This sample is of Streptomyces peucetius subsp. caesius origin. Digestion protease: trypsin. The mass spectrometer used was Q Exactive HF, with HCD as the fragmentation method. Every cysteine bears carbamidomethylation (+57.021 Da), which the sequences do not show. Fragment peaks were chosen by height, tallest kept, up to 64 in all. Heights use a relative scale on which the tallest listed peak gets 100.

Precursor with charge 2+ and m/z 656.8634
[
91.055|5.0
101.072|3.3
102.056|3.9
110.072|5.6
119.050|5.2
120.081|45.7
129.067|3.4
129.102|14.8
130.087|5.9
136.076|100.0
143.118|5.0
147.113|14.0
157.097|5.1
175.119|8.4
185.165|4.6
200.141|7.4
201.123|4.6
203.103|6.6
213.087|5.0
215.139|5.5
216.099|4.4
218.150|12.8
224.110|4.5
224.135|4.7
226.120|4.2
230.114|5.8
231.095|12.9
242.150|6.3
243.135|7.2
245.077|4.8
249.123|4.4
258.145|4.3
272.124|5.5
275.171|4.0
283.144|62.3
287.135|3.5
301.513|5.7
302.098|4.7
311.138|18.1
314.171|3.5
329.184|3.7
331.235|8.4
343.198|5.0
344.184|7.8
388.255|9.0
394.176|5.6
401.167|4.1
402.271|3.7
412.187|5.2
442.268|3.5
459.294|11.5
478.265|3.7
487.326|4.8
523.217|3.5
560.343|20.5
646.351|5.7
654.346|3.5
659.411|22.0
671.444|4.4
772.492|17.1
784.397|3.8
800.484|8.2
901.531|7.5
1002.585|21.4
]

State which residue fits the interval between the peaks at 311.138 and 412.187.
Delta = 101.049; match: threonine (T) (residue mass 101.048).

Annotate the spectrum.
{"y1": 147.113, "y2": 218.150, "y3": 331.235, "y4": 402.271, "y5": 459.294, "y6": 560.343, "y7": 659.411, "y8": 772.492, "y9": 901.531, "y10": 1002.585, "b2": 311.138, "b3": 412.187, "y1-H2O": 129.102, "y1-NH3": 130.087, "y2-H2O": 200.141, "y2-NH3": 201.123, "y5-NH3": 442.268, "b3-H2O": 394.176, "b4-H2O": 523.217, "a2": 283.144, "int. GA-CO": 101.072, "int. GA": 129.067, "int. EL-CO": 215.139, "int. TGA": 230.114, "int. GAI": 242.150, "int. EL": 243.135, "int. FT": 249.123, "int. VTG": 258.145, "int. VTGA": 329.184, "int. TGAI": 343.198, "int. TEL": 344.184, "imm. E": 102.056, "imm. F": 120.081, "imm. Y": 136.076}

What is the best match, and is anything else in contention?
1. YFTELVTGAIAK (almost certain, 99%)

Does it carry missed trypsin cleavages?
No site was missed.

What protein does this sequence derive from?
3-hydroxyacyl-CoA dehydrogenase NAD-binding domain-containing protein (OGH68_32585, A0ABY6IG40), residues 281 to 292.

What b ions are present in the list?
b2 and b3.

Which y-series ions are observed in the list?
y1, y2, y3, y4, y5, y6, y7, y8, y9 and y10.